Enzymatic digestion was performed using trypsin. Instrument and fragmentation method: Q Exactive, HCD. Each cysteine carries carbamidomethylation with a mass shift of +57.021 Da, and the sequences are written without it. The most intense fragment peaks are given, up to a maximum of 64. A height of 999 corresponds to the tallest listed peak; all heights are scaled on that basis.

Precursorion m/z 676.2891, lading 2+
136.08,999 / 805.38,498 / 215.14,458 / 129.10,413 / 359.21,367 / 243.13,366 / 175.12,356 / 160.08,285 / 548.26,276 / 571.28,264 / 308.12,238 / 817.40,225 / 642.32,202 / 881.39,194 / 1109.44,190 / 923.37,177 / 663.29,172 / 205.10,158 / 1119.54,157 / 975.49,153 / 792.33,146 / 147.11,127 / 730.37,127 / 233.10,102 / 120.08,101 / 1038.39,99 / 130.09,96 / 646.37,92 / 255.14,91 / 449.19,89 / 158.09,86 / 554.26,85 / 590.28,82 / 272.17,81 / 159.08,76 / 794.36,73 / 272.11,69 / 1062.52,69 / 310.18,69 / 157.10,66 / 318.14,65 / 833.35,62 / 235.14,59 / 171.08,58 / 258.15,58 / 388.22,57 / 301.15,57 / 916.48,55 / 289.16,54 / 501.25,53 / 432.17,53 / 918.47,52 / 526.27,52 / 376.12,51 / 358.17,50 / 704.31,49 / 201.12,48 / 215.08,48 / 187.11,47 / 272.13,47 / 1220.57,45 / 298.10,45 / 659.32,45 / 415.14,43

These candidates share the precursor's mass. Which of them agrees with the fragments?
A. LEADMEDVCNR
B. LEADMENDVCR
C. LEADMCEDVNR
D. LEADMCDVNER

A.

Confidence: 90%
Marked peaks: 158.09 y1-17 | 175.12 y1 | 215.14 a2 | 243.13 b2 | 272.13 y2-17 | 289.16 y2 | 376.12 int. DME | 432.17 y3-17 | 449.19 y3 | 548.26 y4 | 663.29 y5 | 792.33 y6 | 923.37 y7 | 1038.39 y8 | 1109.44 y9